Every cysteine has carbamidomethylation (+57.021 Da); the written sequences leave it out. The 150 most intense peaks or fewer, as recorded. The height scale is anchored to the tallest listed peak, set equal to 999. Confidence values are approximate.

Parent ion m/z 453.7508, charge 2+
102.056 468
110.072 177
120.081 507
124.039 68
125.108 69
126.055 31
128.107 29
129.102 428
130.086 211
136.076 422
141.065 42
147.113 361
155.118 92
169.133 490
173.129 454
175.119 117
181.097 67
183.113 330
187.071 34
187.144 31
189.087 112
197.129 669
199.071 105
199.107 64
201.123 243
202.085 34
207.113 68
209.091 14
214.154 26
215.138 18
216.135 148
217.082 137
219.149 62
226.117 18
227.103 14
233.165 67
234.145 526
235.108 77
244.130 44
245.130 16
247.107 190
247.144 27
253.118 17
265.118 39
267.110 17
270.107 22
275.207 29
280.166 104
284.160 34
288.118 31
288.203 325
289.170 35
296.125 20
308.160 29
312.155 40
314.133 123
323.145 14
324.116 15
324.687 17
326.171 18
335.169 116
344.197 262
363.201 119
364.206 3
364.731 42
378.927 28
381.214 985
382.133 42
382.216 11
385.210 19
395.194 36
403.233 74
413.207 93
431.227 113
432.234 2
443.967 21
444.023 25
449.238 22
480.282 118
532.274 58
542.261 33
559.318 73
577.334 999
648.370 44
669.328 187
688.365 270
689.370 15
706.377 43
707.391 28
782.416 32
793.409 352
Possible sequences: {"LSEPVFSK": 0.99}
Modified residues: none
Calculated mass: 905.4858 Da
Mass error: +1.3 ppm
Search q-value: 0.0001
Measured neutral mass: 905.487 Da
Residues the ladder does not order: none
Peaks accounted for: E immonium 102.056; F immonium 120.081; y1-H2O+ 129.102; y1-NH3+ 130.086; y1+ 147.113; internal PV-CO 169.133; a2+ 173.129; b2-H2O+ 183.113; internal SE-CO 189.087; internal PV 197.129; internal SE-H2O 199.071; internal EP-CO 199.107; b2+ 201.123; internal FS-CO 207.113; internal EP-H2O 209.091; y2-H2O+ 216.135; internal SE 217.082; internal VF-CO 219.149; internal EP 227.103; y2+ 234.145; internal FS 235.108; internal VF 247.144; y5-H2O++ 280.166; y5++ 289.170; internal SEP-H2O 296.125; internal EPV-H2O 308.160; b3-H2O+ 312.155; internal SEP 314.133; internal EPV 326.171; internal PVF 344.197; y3-H2O+ 363.201; y3-H2O+ iso1 364.206; y3+ 381.214; y3+ iso1 382.216; internal PVFS 431.227; internal PVFS iso1 432.234; y4+ 480.282; y5+ 577.334; y6-H2O+ 688.365; y6-H2O+ iso1 689.370; y6+ 706.377; y7+ 793.409
Further peaks fit a co-eluting peptide: EYADTLHEDLR/3 at m/z 454.55, with y1+ 175.119; y2+ 288.203; y3+ 403.233; y4+ 532.274; y5+ 669.328; y6+ 782.416

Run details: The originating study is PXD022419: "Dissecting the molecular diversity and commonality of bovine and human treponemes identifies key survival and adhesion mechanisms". Conditions of this sample: material: cell pellet. The proteins were cleaved with trypsin. The spectra were recorded on Q Exactive.